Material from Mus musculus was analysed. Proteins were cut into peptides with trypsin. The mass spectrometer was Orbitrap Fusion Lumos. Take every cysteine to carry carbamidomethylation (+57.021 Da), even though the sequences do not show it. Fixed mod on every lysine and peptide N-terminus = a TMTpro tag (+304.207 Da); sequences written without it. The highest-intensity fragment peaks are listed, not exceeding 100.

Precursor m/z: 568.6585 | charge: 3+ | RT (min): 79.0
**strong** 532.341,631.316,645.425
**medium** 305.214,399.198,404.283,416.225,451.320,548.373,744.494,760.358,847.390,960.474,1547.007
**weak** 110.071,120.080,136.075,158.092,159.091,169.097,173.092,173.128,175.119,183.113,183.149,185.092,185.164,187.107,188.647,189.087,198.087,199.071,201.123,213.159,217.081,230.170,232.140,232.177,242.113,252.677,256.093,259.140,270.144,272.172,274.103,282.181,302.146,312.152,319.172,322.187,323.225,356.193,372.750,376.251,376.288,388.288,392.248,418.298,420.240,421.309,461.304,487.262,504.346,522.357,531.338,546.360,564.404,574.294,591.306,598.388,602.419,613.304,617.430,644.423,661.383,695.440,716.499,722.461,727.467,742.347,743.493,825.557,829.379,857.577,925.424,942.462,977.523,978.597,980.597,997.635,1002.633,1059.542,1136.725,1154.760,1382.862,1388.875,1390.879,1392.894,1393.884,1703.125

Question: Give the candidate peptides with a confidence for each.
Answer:
1. VQIVLSEGSAPSGR (confidence 99%)

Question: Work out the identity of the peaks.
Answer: 158.09 is y1-NH3; 169.10 is int(AP); 173.13 is int(LS-CO); 175.12 is y1; 183.11 is int(LS-H2O); 185.09 is int(PS); 185.16 is int(IV-CO); 189.09 is int(SE-CO); 199.07 is int(SE-H2O); 201.12 is int(LS); 213.16 is int(IV); 217.08 is int(SE); 232.14 is y2; 242.11 is int(PSG); 256.09 is int(SEG-H2O); 274.10 is int(SEG); 302.15 is y3-NH3; 305.21 is intact tag; 319.17 is y3; 376.29 is a1; 399.20 is y4-NH3; 404.28 is b1; 416.23 is y4; 487.26 is y5; 504.35 is a2; 532.34 is b2; 574.29 is y6; 613.30 is y7-H2O; 617.43 is a3; 631.32 is y7; 645.43 is b3; 716.50 is a4; 727.47 is b4-NH3; 742.35 is y8-H2O; 744.49 is b4; 760.36 is y8; 829.38 is y9-H2O; 847.39 is y9; 857.58 is b5; 942.46 is y10-H2O; 960.47 is y10; 1059.54 is y11

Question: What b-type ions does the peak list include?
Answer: b1, b2, b3, b4 and b5.